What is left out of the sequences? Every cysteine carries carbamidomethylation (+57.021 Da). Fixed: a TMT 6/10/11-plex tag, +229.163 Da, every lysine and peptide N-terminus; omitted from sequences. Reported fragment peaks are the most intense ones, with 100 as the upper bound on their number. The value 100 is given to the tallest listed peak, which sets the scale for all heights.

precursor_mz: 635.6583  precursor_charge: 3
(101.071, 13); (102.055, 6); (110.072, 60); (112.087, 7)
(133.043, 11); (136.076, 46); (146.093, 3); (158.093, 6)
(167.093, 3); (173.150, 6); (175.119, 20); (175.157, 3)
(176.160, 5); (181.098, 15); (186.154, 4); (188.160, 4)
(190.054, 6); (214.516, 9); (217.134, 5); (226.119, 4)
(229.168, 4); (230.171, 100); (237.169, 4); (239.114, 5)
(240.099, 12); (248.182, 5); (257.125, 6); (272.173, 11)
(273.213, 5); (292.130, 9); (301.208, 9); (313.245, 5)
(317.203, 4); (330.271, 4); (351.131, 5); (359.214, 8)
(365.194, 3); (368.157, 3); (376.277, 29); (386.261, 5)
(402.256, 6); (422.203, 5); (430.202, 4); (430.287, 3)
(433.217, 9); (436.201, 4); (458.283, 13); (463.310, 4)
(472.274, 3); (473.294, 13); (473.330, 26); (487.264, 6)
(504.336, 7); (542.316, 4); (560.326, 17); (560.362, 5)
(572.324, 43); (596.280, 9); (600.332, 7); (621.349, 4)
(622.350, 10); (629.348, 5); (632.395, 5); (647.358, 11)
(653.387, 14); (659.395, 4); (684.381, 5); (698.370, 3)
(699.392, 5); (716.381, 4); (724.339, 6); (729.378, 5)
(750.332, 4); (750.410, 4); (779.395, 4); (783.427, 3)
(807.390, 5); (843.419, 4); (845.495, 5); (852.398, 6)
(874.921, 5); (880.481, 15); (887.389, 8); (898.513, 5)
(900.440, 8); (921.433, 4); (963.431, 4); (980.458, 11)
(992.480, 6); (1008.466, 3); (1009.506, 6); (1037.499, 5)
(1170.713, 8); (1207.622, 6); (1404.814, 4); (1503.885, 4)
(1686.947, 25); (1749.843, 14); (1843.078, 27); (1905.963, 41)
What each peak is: y1 at 175.119 | y2 at 272.173 | y5 at 653.387 | b1 at 301.208 | b2 at 402.256 | b3 at 473.294 | b4 at 560.326 | b5 at 647.358 | b6 at 807.390 | b7 at 921.433 | b8 at 1008.466 | y1-NH3 at 158.093 | y6-NH3 at 783.427 | y7-NH3 at 880.481 | b4-H2O at 542.316 | b5-H2O at 629.348 | a1 at 273.213 | a6 at 779.395 | Imm-Q at 101.071 | Imm-R-NH3 at 112.087 | Imm-C(cam) at 133.043 | intact tag at 230.171
Best hit: ATASSCNSPFPQRPR
Confidence: high
Other contenders: nothing close
Matched intensity: 29%
Cleavages seen: 11 of 14
From protein: Centrosomal protein of 95 kDa (CEP95, Q96GE4)
Protein positions: 346-360
Precursor neutral mass: 1903.953 Da
Stretches of unproven order: P9-F10, P11-R13

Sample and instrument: The biological material was derived from Homo sapiens. The protease here was trypsin. Note that the instrument was Q Exactive HF-X. Fragment peaks have been charge-reduced to 1+ wherever their charge could be determined.